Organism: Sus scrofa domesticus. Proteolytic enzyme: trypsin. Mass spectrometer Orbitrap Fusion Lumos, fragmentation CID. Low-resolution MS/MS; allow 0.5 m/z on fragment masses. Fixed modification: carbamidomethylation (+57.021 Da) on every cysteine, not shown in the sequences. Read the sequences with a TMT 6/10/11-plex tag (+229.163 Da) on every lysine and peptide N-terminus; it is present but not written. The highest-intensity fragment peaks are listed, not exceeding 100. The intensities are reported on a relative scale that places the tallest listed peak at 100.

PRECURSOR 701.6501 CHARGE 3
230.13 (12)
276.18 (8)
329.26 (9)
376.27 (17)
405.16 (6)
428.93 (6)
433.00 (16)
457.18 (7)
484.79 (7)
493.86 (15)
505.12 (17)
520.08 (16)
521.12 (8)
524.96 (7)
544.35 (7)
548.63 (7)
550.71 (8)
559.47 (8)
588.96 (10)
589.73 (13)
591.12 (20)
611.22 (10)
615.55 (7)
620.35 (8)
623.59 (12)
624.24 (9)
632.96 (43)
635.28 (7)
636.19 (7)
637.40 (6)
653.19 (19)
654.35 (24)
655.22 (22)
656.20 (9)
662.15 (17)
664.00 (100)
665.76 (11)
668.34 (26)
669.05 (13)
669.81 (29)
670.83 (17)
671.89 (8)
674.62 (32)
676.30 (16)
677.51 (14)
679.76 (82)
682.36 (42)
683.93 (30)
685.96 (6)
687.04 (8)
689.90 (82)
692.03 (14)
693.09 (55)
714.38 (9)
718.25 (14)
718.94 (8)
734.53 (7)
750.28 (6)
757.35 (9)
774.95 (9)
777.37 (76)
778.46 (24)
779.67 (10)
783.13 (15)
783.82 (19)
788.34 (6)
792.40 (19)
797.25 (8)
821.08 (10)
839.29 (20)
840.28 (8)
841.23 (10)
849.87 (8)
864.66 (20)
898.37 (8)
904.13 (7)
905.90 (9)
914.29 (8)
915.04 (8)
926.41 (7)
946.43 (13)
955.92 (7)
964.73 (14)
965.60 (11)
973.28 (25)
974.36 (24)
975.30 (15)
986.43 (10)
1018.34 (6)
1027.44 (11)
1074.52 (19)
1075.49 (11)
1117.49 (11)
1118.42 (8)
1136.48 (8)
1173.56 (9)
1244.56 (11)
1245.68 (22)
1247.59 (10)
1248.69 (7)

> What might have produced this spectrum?
ESTETPDQFM[+15.9949]TADETR
Est. probability: 0.99
Not ruled out: none

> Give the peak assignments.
{"276.18": "y2", "405.16": "y3", "484.79": "y8-H2O^2", "493.86": "y8^2", "520.08": "y4", "521.12": "y4+i", "559.47": "b8^2", "591.12": "y5", "615.55": "y10^2", "632.96": "b9^2", "664.00": "y11^2", "676.30": "b4", "714.38": "y12^2", "777.37": "b5", "778.46": "b5+i", "792.40": "b12^2", "839.29": "y7", "840.28": "y7+i", "849.87": "b13^2", "914.29": "b14^2", "955.92": "b15-H2O^2", "986.43": "y8", "1117.49": "b8", "1118.42": "b8+i"}

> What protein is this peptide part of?
CD44 antigen (A0A8D1W5I2), residues 775 to 790; the same sequence is also encoded elsewhere (other genes: 78).

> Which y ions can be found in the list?
y2, y3, y4, y5, y7, y8, y10, y11 and y12.

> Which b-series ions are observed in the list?
b4, b5, b8, b9, b12, b13 and b14.

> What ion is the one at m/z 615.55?
m/z 615.55 is identified as y10^2, representing the last 10 residues (DQFMTADETR), charge 2+.